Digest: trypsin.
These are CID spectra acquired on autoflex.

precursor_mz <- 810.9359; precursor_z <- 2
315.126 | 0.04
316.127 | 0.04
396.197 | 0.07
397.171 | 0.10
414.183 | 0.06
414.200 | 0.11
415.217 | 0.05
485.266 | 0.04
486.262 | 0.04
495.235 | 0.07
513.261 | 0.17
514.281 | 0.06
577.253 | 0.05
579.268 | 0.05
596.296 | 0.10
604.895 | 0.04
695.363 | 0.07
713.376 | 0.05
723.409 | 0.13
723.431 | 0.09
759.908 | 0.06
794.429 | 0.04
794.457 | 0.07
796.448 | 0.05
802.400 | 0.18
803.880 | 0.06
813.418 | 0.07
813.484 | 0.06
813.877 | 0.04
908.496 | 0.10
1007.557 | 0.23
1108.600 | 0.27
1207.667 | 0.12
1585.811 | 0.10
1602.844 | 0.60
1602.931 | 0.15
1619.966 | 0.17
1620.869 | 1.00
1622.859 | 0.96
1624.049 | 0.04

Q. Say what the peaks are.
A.
ion	m/z
y7	723.409
y8	794.457
y9	908.496
y10	1007.557
y12	1207.667
b3	315.126
b4	414.200
b5	513.261
b7	713.376
b11	1108.600
b4-NH3	397.171
b6-H2O	596.296
b7-H2O	695.363
a5	485.266
internal-DVVT	415.217

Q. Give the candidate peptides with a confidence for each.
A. {"QADVVTVNAPLHAGTK": 0.99}

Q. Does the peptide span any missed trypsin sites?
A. None were missed.

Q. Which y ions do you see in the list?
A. y7, y8, y9, y10 and y12.

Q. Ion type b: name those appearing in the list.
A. b3, b4, b5, b7 and b11.